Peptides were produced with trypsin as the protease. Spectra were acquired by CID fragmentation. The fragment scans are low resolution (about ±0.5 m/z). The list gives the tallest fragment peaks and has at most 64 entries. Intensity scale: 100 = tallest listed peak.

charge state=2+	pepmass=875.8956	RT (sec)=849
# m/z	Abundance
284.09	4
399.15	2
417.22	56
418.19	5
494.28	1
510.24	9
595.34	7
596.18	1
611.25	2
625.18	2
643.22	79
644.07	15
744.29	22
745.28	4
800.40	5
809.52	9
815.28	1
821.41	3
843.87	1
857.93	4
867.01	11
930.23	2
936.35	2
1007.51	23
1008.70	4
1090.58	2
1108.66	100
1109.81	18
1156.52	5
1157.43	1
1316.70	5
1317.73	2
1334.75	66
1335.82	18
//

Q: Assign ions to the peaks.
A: 417.22 -> y4 | 643.22 -> y6 +PE | 744.29 -> y7 +T | 1156.52 -> y11 | 494.28 -> b2 +[TMT6plex]-YT | 595.34 -> b3 +T | 821.41 -> b5 +PE | 936.35 -> b6 +D | 1007.51 -> b7 +A | 1108.66 -> b8 +T | 1334.75 -> b10 +PE | 399.15 -> y4-H2O | 625.18 -> y6-H2O | 1090.58 -> b8-H2O | 1316.70 -> b10-H2O | 867.01 -> parent-H2O^2 | 418.19 -> y4 iso1 | 596.18 -> b3 iso1 | 644.07 -> y6 iso1 | 745.28 -> y7 iso1 | 1008.70 -> b7 iso1 | 1109.81 -> b8 iso1 | 1157.43 -> y11 iso1 | 1317.73 -> b10-H2O iso1 | 1335.82 -> b10 iso1

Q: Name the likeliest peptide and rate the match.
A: [TMT6plex]-YTTPEDATPEPGED [confident]

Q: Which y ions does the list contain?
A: y4, y6, y7 and y11.

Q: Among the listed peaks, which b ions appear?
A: b2, b3, b5, b6, b7, b8 and b10.

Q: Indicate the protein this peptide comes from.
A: Guanine nucleotide-binding protein G(s) subunit alpha isoforms short (GNAS, P63092), residues 318 to 331.